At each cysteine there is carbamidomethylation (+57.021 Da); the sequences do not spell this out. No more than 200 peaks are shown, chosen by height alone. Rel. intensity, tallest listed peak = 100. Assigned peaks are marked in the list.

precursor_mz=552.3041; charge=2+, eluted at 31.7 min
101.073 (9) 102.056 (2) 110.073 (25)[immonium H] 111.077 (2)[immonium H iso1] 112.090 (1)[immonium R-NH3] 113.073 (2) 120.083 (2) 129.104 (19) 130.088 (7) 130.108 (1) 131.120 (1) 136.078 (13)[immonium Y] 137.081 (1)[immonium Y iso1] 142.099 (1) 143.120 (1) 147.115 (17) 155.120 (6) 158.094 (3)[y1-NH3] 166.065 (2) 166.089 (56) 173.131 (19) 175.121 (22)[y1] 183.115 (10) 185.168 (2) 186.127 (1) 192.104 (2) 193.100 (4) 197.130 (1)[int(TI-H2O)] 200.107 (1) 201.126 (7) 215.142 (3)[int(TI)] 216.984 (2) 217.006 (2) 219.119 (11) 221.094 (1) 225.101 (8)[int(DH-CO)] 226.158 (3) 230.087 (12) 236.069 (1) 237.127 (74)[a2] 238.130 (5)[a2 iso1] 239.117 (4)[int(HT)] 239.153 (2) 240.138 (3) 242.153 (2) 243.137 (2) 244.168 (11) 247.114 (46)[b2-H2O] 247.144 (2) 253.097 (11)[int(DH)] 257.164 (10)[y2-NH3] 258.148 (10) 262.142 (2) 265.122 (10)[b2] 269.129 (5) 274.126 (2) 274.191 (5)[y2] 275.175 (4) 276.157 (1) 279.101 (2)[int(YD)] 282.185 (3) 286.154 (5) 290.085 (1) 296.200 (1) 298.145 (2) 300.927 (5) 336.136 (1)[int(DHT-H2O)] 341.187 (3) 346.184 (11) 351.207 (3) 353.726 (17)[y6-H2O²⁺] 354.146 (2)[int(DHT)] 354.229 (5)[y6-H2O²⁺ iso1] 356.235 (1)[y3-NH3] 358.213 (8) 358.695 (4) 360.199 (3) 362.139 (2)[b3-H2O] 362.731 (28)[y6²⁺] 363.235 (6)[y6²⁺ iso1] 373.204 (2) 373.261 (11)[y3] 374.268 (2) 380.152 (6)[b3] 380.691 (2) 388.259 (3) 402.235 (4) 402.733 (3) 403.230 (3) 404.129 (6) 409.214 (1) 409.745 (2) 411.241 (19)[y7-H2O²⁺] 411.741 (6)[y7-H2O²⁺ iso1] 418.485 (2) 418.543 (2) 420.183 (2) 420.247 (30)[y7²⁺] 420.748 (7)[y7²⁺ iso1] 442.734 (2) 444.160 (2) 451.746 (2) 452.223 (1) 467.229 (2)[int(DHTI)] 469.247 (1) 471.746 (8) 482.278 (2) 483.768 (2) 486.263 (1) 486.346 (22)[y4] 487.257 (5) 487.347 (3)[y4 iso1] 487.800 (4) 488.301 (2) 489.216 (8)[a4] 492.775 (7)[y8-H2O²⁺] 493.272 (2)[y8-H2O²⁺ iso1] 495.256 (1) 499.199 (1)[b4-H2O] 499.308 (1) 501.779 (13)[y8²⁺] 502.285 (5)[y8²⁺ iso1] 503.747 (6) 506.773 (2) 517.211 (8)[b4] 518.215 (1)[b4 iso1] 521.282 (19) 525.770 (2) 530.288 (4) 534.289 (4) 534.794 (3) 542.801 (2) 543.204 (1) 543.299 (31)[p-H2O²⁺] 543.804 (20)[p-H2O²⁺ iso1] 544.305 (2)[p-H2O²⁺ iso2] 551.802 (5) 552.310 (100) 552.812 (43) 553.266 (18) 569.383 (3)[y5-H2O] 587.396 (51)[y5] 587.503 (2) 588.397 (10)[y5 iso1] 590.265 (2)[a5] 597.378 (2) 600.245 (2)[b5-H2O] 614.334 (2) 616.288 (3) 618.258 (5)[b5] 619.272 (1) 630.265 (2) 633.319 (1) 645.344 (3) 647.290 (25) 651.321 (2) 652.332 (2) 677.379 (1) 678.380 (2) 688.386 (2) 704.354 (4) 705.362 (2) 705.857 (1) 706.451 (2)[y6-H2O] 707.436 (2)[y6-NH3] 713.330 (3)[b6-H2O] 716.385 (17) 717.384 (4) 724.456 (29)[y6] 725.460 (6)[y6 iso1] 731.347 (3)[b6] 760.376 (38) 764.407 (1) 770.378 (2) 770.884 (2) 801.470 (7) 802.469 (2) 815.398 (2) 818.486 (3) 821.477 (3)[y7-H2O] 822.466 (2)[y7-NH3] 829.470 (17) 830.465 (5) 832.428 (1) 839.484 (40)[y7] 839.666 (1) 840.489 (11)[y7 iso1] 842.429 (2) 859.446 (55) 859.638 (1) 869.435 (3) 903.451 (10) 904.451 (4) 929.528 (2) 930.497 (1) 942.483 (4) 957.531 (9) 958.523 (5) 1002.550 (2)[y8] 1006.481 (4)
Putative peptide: TYDHTIVVR
Probability: 99%
Next best: n/a
Mods: none; Molecular formula: C49H78N14O15; Intensity explained: 45%; Bond coverage: 8 of 8; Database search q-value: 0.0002; Species: Brochothrix thermosphacta; Neutral mass: 1102.594 Da; Order not shown by the fragments: none
Probable second peptide in the scan: ERPVYALQK, charge 2, m/z 552.32; its peaks: 147.12 is y1, 275.18 is y2, 286.15 is b2, 388.26 is y3, 482.28 is b4, 645.34 is b5, 716.39 is b6, 818.49 is y7, 829.47 is b7, 957.53 is b8

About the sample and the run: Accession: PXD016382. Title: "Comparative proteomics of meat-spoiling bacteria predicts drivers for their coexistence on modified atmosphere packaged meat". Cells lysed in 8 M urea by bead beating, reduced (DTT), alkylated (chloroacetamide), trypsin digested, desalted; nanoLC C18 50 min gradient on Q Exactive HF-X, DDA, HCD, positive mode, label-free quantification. Conditions of this sample: material: bacterial cells; medium: meat simulation medium; time: exponential growth phase. Proteins were proteolysed with trypsin. Fragment spectra were generated by HCD and measured on Q Exactive HF-X.